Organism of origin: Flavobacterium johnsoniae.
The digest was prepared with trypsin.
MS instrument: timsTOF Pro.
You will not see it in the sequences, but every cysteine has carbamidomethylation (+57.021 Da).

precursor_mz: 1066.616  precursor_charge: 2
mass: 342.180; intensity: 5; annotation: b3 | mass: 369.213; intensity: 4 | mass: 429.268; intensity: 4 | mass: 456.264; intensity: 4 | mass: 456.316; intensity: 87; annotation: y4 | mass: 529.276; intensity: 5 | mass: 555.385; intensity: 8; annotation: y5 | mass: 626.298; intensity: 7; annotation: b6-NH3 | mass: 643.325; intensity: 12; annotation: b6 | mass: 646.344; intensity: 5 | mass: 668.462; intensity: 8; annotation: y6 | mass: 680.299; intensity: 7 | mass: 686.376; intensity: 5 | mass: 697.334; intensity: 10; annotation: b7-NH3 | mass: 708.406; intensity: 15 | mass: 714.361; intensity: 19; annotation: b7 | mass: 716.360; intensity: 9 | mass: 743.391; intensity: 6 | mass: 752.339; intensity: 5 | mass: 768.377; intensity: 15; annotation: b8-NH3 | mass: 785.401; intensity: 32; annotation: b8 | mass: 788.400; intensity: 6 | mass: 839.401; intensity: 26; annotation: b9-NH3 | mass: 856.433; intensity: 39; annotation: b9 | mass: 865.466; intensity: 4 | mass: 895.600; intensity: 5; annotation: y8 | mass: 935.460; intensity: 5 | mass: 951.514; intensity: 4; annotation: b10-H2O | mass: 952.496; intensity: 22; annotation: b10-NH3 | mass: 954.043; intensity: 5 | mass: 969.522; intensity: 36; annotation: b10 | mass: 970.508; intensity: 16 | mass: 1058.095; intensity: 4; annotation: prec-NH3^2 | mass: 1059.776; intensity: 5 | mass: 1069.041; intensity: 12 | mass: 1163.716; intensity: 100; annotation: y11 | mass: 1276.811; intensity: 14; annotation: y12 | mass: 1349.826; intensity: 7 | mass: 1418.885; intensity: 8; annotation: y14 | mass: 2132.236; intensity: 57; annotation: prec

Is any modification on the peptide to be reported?
None.

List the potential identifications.
* NINLGMAAALPNGNLIVPVIK	99%

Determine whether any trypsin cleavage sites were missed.
No missed cleavages.